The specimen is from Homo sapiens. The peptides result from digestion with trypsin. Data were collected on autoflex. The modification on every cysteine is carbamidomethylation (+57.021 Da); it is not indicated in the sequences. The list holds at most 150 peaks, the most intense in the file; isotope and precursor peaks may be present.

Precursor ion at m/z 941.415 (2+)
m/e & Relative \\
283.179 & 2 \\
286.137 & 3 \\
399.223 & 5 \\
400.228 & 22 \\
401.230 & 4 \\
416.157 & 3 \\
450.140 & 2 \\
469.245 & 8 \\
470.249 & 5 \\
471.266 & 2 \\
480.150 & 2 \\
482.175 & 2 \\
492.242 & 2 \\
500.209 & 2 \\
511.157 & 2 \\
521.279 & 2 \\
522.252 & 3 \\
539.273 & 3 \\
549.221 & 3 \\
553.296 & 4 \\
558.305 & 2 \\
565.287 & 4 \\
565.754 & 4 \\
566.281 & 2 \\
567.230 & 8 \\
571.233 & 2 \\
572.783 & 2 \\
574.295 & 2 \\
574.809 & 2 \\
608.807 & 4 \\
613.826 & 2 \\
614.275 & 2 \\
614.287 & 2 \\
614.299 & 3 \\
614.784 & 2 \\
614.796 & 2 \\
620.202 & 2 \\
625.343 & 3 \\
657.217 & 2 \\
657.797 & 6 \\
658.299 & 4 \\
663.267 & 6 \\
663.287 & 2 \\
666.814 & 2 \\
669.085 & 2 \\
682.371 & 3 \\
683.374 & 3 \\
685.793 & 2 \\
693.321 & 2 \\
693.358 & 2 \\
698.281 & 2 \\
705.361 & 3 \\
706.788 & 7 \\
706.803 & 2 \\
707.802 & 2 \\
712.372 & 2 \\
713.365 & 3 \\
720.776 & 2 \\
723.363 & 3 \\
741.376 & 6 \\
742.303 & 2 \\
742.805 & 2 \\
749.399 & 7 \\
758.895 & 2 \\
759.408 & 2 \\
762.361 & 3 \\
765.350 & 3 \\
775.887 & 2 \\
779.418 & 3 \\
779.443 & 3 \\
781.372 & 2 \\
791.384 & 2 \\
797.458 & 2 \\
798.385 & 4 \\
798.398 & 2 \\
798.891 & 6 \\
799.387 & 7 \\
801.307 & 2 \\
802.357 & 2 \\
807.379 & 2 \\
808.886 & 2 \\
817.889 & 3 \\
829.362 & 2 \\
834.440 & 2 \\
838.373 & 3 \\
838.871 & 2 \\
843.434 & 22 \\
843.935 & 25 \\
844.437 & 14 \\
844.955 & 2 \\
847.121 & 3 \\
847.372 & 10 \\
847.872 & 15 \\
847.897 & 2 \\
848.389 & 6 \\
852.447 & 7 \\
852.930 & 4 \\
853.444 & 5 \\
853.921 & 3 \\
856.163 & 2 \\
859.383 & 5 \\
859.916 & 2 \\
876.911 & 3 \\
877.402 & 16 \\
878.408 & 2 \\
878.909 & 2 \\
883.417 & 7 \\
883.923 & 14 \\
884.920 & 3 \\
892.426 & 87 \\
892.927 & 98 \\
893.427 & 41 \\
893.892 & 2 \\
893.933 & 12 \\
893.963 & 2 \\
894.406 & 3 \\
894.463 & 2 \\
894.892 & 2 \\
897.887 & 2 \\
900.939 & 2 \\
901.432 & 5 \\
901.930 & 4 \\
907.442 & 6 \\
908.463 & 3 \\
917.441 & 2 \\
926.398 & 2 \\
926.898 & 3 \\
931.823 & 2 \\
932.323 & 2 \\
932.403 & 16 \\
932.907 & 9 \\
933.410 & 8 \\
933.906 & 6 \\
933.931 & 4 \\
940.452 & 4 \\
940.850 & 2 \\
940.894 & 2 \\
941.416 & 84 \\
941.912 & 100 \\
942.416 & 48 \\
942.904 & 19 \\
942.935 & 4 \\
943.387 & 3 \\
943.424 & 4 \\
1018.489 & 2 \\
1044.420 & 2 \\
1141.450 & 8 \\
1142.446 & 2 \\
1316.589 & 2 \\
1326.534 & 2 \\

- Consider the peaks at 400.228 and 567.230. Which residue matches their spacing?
  The interval measures 167.002 and matches serine (S) with phosphorylation, residue mass 166.998.

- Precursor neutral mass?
  It is 1880.815 Da, since (m/z − 1.00728) × 2 gives that value.

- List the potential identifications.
  STPLASPSPS[Phospho]PGRS[Phospho]PQR
Est. probability: 99%

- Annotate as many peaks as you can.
  286.137 is b3, 399.223 is b4, 400.228 is y3, 401.230 is y3 isotope, 469.245 is y4-H3PO4, 470.249 is y4-H3PO4 isotope, 539.273 is b6-H2O, 549.221 is y4-H2O, 553.296 is PLASPS internal, 565.754 is y10-H3PO4++, 567.230 is y4, 571.233 is y9++, 614.287 is y11-H3PO4++, 614.784 is y11-H3PO4++ isotope, 625.343 is y5-H3PO4, 657.797 is y12-H3PO4++, 658.299 is y12-H3PO4++ isotope, 663.267 is y11++, 682.371 is y6-H3PO4, 693.321 is y13-H3PO4++, 698.281 is y12-NH3++, 706.788 is y12++, 723.363 is b8-H2O, 741.376 is b8, 742.303 is y13++, 742.805 is y13++ isotope, 779.418 is y7-H3PO4, 798.385 is y15-H3PO4++, 798.891 is y15-H3PO4++ isotope, 799.387 is y15-H3PO4++ 2nd isotope, 838.373 is y15-H2O++, 838.871 is y15-H2O++ isotope, 847.372 is y15++, 847.872 is y15++ isotope, 859.383 is y7-H2O, 877.402 is y7, 878.408 is y7 isotope, 892.426 is p-H3PO4++, 892.927 is p-H3PO4++ isotope, 893.427 is p-H3PO4++ 2nd isotope, 893.933 is p-H3PO4++ 3rd isotope, 897.887 is y16++, 907.442 is b10-H3PO4, 932.403 is p-H2O++, 932.907 is p-H2O++ isotope, 933.410 is p-H2O++ 2nd isotope, 933.906 is p-H2O++ 3rd isotope, 941.416 is p++, 941.912 is p++ isotope, 942.416 is p++ 2nd isotope, 1141.450 is y9, 1142.446 is y9 isotope

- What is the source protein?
  Protein ELYS (AHCTF1, Q8WYP5), residues 1209 to 1225.

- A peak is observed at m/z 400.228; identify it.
  The peak at m/z 400.228 is y3: the last 3 residues (PQR), charge 1+.

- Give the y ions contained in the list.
  y3, y4, y7, y9, y11, y12, y13, y15 and y16.